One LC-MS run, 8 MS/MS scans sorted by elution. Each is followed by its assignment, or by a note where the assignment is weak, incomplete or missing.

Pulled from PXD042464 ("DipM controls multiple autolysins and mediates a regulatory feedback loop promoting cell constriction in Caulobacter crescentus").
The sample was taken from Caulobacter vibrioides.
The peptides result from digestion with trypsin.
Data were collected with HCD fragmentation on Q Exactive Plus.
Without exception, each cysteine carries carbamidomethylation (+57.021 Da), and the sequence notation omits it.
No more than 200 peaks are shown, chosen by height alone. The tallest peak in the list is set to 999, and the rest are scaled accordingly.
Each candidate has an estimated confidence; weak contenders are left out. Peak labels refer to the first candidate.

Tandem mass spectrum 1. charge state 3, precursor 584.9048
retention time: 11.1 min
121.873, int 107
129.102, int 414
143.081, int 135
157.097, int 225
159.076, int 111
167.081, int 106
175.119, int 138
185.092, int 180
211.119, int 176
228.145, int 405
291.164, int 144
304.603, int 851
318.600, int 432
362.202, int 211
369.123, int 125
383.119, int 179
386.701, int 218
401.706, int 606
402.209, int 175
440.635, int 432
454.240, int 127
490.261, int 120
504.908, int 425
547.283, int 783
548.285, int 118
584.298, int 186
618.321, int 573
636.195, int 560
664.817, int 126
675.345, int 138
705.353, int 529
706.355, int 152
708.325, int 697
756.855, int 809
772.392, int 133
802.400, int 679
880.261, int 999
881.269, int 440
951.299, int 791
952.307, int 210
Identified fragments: none made
What it could be: unknown

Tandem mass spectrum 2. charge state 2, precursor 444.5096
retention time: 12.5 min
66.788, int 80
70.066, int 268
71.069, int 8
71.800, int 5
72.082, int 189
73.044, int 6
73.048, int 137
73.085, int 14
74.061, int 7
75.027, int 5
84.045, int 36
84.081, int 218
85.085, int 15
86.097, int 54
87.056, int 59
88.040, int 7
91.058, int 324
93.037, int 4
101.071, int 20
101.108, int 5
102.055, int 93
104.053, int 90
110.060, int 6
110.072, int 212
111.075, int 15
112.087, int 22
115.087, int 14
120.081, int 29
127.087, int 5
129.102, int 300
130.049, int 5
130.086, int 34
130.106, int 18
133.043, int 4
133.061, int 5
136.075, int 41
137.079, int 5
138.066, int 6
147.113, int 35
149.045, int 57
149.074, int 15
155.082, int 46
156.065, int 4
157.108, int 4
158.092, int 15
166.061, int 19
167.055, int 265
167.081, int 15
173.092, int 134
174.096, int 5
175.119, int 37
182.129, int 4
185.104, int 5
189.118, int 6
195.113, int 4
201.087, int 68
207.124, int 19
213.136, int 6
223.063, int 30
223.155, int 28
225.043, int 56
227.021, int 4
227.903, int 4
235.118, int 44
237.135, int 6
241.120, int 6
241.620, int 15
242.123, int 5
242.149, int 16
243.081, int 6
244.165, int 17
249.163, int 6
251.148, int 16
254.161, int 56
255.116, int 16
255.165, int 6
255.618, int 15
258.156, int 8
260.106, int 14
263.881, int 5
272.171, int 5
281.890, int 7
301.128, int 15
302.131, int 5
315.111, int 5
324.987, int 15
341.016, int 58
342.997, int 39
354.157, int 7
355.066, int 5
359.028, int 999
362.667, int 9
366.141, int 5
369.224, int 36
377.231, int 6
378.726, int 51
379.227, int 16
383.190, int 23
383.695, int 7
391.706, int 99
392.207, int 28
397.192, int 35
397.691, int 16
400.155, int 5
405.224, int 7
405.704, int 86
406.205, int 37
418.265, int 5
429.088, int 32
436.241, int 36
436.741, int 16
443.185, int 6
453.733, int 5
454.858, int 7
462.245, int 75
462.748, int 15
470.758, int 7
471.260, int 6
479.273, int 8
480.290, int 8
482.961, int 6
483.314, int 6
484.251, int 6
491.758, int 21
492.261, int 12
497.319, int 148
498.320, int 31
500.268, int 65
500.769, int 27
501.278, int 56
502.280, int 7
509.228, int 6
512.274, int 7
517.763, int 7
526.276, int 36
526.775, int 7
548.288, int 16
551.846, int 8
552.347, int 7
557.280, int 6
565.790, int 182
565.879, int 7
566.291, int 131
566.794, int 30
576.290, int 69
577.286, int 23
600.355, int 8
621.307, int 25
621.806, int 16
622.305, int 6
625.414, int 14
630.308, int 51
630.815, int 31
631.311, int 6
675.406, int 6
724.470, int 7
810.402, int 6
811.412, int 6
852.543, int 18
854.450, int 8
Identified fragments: none made
What it could be: not identified

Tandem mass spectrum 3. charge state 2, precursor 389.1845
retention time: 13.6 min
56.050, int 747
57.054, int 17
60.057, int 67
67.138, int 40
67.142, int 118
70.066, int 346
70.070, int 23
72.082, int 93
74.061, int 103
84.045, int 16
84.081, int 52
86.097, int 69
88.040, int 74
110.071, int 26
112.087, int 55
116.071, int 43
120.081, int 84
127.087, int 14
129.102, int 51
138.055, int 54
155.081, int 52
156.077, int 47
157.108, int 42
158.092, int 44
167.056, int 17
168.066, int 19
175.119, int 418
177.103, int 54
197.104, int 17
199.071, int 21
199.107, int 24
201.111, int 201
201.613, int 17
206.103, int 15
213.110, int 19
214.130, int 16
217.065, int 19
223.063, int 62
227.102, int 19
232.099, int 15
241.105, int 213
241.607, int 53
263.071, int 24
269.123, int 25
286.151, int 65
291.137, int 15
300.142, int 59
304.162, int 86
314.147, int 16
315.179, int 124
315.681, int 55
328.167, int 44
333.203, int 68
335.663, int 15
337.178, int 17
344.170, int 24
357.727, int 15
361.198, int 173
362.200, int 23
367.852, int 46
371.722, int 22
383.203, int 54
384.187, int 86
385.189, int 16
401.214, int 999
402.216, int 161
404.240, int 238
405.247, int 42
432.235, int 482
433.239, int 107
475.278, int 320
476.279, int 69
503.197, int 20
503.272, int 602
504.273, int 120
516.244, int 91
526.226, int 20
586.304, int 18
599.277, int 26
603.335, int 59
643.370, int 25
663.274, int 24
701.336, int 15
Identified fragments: none made
What it could be: none found
Seems to contain ions of: RGFAAM[Oxidation]DPER (3+), giving 175.119 [y(1)] | 214.130 [b(2)] | 304.162 [y(2)] | 361.198 [b(3)] | 401.214 [y(3)] | 432.235 [b(4)] | 503.272 [b(5)] | 516.244 [y(4)] | 663.274 [y(5)]

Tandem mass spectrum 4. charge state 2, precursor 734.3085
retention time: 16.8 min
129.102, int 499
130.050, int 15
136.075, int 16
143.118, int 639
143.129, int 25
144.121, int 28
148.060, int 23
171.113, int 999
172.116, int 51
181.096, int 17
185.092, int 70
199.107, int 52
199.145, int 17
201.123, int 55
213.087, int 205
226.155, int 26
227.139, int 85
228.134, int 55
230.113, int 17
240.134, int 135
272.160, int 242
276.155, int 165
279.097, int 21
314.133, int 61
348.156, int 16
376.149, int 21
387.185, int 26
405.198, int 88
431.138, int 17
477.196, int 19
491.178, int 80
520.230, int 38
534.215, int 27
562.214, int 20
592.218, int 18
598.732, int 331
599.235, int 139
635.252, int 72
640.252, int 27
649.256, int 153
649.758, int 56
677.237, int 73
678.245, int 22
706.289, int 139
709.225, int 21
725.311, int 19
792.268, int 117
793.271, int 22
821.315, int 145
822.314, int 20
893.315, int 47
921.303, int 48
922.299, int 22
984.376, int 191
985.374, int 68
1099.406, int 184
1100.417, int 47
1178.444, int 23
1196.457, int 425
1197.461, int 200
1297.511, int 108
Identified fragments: none made
What it could be: no reliable match

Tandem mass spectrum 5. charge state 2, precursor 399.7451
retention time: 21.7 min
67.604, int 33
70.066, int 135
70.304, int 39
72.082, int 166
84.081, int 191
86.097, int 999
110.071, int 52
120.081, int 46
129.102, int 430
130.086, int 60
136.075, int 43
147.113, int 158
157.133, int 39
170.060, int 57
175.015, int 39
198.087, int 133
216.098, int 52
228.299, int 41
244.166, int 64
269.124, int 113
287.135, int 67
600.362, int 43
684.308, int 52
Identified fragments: 129.102 [y(1)-H2O] | 84.081 [imm(K-NH3)] | 72.082 [imm(V)] | 147.113 [y(1)] | 70.066 [imm(P)] | 130.086 [y(1)-NH3]
What it could be:
1. KANPVAAK [60%]

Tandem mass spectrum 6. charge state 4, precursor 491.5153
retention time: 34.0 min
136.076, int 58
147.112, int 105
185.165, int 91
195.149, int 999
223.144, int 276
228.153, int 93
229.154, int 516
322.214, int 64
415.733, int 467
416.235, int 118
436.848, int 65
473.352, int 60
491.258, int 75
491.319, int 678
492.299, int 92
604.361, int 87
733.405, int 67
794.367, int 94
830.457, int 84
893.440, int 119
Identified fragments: none made
What it could be: unassigned

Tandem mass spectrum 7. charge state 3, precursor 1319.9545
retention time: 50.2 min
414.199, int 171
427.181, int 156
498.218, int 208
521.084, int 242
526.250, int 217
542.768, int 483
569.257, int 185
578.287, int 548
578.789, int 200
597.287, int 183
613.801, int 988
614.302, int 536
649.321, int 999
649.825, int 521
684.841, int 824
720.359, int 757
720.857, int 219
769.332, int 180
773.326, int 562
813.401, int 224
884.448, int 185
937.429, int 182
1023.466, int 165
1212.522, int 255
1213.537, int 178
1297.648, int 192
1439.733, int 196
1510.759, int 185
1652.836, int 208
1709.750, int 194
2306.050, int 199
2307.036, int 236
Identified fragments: none made
What it could be: unidentified

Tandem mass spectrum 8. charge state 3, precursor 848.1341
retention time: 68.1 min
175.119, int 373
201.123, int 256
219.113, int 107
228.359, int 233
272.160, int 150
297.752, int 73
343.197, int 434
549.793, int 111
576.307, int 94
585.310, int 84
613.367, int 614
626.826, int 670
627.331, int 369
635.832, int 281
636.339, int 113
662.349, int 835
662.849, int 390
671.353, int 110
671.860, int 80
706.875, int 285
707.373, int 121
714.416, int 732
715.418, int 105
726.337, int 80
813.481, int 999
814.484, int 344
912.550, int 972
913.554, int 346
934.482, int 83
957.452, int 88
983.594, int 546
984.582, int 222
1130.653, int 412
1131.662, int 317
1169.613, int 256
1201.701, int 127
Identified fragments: none made
What it could be: no reliable match